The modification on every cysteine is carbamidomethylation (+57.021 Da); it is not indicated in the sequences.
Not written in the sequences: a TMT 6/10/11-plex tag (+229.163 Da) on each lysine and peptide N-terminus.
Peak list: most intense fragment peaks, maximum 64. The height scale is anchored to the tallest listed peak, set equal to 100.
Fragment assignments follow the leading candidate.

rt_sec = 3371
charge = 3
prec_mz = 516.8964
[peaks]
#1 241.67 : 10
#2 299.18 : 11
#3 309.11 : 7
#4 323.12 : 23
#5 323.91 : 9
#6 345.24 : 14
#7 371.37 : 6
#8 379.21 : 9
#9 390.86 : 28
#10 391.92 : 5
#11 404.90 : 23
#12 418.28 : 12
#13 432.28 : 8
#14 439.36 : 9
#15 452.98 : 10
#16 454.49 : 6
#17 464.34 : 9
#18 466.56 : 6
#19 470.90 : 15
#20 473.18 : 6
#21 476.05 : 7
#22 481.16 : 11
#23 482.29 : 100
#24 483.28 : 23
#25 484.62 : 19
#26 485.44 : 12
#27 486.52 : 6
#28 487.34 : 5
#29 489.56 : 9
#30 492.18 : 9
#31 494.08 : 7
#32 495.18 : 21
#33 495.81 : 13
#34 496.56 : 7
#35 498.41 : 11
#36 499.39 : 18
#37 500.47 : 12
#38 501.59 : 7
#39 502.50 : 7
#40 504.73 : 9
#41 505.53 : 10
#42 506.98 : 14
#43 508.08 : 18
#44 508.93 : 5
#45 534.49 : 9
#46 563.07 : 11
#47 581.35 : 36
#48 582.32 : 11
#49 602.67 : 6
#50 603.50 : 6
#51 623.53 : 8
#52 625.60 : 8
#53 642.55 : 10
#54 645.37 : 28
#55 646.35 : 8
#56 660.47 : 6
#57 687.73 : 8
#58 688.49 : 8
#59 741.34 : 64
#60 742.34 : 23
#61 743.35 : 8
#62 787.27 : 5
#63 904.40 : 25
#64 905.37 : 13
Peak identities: y_3 +NER at 418.28, y_4 +Y at 581.35, y_5 +C at 741.34, y_5^2+ at 371.37, y_6 +Y at 904.40, y_6^2+ at 452.98, y_7^2+ +Y at 534.49, b_1 +N(deam) at 345.24, b_2 +H at 482.29, b_2^2+ at 241.67, b_3 +Y at 645.37, b_4^2+ +Y at 404.90, b_7^2+ +CYN at 623.53, b_8^2+ +E at 687.73, b_2 M+1 at 483.28, y_4 M+1 at 582.32, b_3 M+1 at 646.35, y_5 M+1 at 742.34, y_6 M+1 at 905.37
Putative peptide: N(deam)HYYCYNER 99%
Theoretical neutral mass: 1547.6666 Da
Precursor mass error: +0.5 ppm
Share of listed intensity explained: 48%
Backbone bonds with an ion: 8 of 8
From protein: DNA gyrase subunit B (SEB0035, Q8GIT7)
Protein positions: 550-558
Residues the ladder does not order: none

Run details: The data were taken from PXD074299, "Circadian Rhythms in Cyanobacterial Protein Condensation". Sample organism: Synechococcus elongatus PCC 7942 = FACHB-805. Recorded for this sample: strain: PCC 7942; time: dawn; extract: insoluble pellet fraction. The protein sample was treated with trypsin for digestion. Instrument = Orbitrap Fusion Lumos; fragmentation = CID. Fragment masses are of low resolution, good to about 0.5 m/z.